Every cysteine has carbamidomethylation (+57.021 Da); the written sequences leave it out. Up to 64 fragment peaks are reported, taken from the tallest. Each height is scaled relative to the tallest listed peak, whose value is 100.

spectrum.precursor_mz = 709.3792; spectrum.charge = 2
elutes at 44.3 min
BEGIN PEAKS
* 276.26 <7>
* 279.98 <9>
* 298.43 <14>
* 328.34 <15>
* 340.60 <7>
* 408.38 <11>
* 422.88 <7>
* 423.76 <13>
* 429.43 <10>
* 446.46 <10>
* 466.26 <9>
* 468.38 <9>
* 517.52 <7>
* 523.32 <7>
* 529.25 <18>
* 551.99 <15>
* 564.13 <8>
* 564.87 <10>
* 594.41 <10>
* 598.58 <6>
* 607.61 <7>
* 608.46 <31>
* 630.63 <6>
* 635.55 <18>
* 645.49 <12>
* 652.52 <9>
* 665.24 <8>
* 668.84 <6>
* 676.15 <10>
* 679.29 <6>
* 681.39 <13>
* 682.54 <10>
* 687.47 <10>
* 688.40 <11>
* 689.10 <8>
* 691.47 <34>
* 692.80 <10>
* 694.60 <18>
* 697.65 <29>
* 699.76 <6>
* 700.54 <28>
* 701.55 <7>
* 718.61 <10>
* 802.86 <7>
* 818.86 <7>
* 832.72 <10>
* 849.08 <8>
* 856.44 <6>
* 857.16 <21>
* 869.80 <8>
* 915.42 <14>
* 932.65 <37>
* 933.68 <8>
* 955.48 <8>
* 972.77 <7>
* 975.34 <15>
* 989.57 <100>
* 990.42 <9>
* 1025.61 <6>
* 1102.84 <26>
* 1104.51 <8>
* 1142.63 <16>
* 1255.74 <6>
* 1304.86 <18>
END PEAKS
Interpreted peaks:
276.26	y2 +EK
446.46	y4 +AV
517.52	y5 +A
932.65	y10
989.57	y11 +G
1102.84	y12 +I
551.99	y12^2
608.46	y13^2 +I
429.43	b4
972.77	b11
1142.63	b13 +AV
598.58	y6-H2O
298.43	b3-H2O
468.38	b5-H2O
697.65	b8-H2O
1025.61	b12-H2O
687.47	a8
700.54	p-H2O^2
933.68	y10 13C
990.42	y11 13C
Best hit: TTIIGGGDSVAAVEK
Match probability: 99%
PTMs: none; Chemical formula: C60H104N16O23; Theoretical neutral mass: 1416.7460 Da; Mass error: -1.5 ppm; Matched intensity: 45%; Cleavages seen: 7 of 14; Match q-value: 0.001; Precursor neutral mass: 1416.744 Da

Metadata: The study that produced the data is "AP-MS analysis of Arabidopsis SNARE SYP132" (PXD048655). In terms of species, the sample is from Arabidopsis thaliana. The sample: material: plasma membrane fraction, GFP-trap co-immunoprecipitate. Digestion protease: trypsin. Note that the data were acquired on LTQ Orbitrap Elite with CID fragmentation. Fragment masses are of low resolution, good to about 0.5 m/z.